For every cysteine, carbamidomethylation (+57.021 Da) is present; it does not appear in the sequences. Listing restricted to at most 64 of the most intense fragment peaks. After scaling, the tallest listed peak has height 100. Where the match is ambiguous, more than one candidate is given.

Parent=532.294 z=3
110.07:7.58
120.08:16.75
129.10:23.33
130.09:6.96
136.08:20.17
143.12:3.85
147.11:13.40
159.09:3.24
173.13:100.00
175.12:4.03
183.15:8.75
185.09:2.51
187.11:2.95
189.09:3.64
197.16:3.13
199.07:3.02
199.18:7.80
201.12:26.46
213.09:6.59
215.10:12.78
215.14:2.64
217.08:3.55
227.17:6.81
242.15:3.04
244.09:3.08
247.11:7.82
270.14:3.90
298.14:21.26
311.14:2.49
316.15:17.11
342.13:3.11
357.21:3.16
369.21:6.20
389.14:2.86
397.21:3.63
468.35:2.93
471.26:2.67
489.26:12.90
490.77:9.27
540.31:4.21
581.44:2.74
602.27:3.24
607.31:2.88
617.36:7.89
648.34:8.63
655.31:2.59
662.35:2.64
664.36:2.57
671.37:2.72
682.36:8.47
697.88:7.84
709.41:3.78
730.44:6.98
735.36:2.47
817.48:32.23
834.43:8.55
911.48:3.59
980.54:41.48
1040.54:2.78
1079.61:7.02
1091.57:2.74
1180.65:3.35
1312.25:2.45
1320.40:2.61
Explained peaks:
y1-H2O+: 129.10
y1-NH3+: 130.09
Y immonium: 136.08
y1+: 147.11
a2+: 173.13
internal VD-CO: 187.11
internal DT-CO: 189.09
internal DT-H2O: 199.07
b2+: 201.12
internal VD: 215.10
internal DT: 217.08
internal DQ: 244.09
internal VDT-H2O: 298.14
internal VDT: 316.15
y3-NH3+: 357.21
b4-H2O+: 397.21
y4-H2O+: 471.26
y4+: 489.26
y8++: 490.77
y9++: 540.31
y5+: 617.36
y11++: 648.34
y12++: 697.88
y6+: 730.44
y7+: 817.48
y8+: 980.54
y9+: 1079.61
y10+: 1180.65
First choice: SLVDTVYSLKDQVK
Probability correct: 99%
Next best: none found
Modifications: none
Cleavages seen: 10 of 13
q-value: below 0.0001
Source protein: ARHGEF7 (MEDL_40554, A0A8S3T1V7)
Residues: 712-725

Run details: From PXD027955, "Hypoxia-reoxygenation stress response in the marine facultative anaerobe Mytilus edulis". The sample is from Mytilus edulis. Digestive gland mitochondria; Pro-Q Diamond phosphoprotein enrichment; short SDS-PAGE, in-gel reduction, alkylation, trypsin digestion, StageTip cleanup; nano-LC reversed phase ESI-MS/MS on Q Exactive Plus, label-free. Sample details: material: digestive gland mitochondria; extract: phosphoprotein enrichment; treatment: hypoxia-reoxygenation (10 min anoxia, 15 min reoxygenation). The peptides come from proteins digested with trypsin.